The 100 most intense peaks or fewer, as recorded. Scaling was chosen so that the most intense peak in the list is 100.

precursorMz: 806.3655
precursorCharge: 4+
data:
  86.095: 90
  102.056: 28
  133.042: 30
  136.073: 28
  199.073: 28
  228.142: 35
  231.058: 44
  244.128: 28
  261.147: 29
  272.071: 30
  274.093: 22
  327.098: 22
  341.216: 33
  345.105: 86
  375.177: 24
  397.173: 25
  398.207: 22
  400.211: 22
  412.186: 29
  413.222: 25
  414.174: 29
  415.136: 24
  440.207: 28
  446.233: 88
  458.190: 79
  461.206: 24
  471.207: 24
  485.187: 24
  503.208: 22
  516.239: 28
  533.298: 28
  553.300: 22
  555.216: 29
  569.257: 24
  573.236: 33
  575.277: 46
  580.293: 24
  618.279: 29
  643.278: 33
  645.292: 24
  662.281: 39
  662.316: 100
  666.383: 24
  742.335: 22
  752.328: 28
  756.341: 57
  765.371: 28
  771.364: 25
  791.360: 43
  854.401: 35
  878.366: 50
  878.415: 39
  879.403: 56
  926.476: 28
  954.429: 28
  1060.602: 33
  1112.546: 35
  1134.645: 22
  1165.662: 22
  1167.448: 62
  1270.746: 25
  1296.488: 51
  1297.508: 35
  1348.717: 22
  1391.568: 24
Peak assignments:
y4+: 446.233
y5+ +E: 575.277
y6+ +S: 662.316
y7+ +E: 791.360
y8+ +S: 878.366
y10+ +C(+57.02)E: 1167.448
y11+ +E: 1296.488
b2+ +DD: 231.058
b3+ +N: 345.105
b4+ +I: 458.190
b6+ +NA: 643.278
b7+ +L: 756.341
y2-NH3+: 244.128
y6-NH3+: 645.292
y12-H2O+: 1391.568
b3-H2O+: 327.098
b9-NH3+: 954.429
LNL internal: 341.216
imm. L/I: 86.095
imm. E: 102.056
imm. C(cam): 133.042
Possible sequences: {"DDNINALTNC(+57.02)ITQLNLLEC(+57.02)ESESEGQNK": "90%"}
Modified residues: carbamidomethylation on C10 and carbamidomethylation on C19
Formula: C129H212N38O54S2
Precursor mass error: -3.8 ppm
Cleavages seen: 12 of 27
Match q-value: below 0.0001
Species: Homo sapiens

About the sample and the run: The sample under study is from Homo sapiens. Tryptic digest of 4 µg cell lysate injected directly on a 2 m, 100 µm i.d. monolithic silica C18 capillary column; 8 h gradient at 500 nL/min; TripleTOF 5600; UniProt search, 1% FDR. The digesting enzyme was trypsin. MS/MS acquired on TripleTOF 5600.